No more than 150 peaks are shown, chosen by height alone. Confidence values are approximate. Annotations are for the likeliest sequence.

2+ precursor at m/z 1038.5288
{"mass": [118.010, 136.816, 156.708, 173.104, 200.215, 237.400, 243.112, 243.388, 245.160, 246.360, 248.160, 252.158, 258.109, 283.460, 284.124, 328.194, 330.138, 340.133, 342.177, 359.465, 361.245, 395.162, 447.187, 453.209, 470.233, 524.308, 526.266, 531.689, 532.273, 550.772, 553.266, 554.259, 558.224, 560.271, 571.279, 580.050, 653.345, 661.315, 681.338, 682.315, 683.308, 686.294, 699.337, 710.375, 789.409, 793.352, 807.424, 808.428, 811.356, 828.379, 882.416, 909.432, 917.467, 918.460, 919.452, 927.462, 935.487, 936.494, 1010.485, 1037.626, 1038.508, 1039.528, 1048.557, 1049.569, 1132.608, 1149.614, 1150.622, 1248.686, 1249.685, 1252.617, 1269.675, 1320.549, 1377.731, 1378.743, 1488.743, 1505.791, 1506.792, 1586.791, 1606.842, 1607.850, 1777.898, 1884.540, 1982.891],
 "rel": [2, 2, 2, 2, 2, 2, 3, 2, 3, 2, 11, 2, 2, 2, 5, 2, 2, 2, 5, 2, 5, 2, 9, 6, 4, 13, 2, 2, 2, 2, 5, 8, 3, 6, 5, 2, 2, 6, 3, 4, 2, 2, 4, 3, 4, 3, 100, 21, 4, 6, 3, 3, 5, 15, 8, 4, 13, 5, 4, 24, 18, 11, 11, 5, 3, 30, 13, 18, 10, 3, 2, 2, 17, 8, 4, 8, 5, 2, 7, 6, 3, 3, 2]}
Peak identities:
- 248.160: y2 +TK
- 361.245: y3 +I
- 524.308: y4 +Y
- 653.345: y5 +E
- 710.375: y6 +G
- 807.424: y7 +P
- 935.487: y8 +Q
- 1048.557: y9 +L
- 1149.614: y10 +T
- 1248.686: y11 +V
- 1377.731: y12 +E
- 1505.791: y13 +Q
- 1606.842: y14 +T
- 1777.898: y16 +GN
- 470.233: b6
- 571.279: b7 +T
- 699.337: b8 +Q
- 828.379: b9 +E
- 927.462: b10 +V
- 789.409: y7-H2O
- 917.467: y8-H2O
- 918.460: y8-NH3
- 1132.608: y10-NH3
- 1488.743: y13-NH3
- 453.209: b6-NH3
- 553.266: b7-H2O
- 554.259: b7-NH3
- 681.338: b8-H2O
- 682.315: b8-NH3
- 811.356: b9-NH3
- 909.432: b10-H2O
- 1010.485: b11-H2O
- 1252.617: b13-NH3
- 258.109: int. QE
- 284.124: int. PGE
- 330.138: int. GGNT
- 342.177: int. LGGN
- 447.187: int. PGEY
- 560.271: int. PGEYI
- 661.315: int. PGEYIT
- 808.428: y7 isotope
- 936.494: y8 isotope
- 1049.569: y9 isotope
- 1150.622: y10 isotope
- 1249.685: y11 isotope
- 1378.743: y12 isotope
- 1506.792: y13 isotope
- 1607.850: y14 isotope
Candidates:
* GALGGNTQEVTLQPGEYITK (99%)
Mods: none
Matched intensity: 78%
Bond coverage: 14 of 19
Protein: Pancreatic adenocarcinoma up-regulated factor (ZG16B, Q96DA0)
Location: 66-85
Taxon: Homo sapiens
Precursor neutral mass: 2075.043 Da
Order taken from the database: G1-G4, G5-N6, T19-K20

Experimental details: Organism: Homo sapiens. Fragmentation method: HCD.